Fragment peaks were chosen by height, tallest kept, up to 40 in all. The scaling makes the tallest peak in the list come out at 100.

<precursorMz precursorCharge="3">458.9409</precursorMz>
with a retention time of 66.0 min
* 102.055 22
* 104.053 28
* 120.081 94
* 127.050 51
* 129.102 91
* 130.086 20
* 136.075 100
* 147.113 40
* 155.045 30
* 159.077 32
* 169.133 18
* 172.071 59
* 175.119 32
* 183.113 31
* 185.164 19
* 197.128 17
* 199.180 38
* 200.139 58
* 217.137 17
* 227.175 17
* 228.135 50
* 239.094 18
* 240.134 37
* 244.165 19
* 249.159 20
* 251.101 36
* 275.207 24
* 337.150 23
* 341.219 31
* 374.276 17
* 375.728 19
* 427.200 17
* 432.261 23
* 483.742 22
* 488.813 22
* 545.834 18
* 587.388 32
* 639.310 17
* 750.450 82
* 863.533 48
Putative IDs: {"GNLNLLYNVVKK": "99%"}
PTMs: none
Molecular formula: C63H107N17O17
Share of listed intensity explained: 46%
Order taken from the database: G1-N2, N8-V9
Peak labels: y1 = 147.11, y2 = 275.21, y3 = 374.28, y5 = 587.39, y6 = 750.45, y6++ = 375.73, y7 = 863.53, y8++ = 488.81, y9++ = 545.83, b2 = 172.07, y1-H2O = 129.10, y1-NH3 = 130.09, b2-NH3 = 155.05, internal-LNL = 341.22, immonium Y = 136.08

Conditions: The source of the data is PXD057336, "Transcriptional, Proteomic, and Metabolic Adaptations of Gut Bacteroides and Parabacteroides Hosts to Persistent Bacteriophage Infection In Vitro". The enzyme used for digestion was trypsin. Spectra were acquired by HCD fragmentation; the instrument was Orbitrap Exploris 480.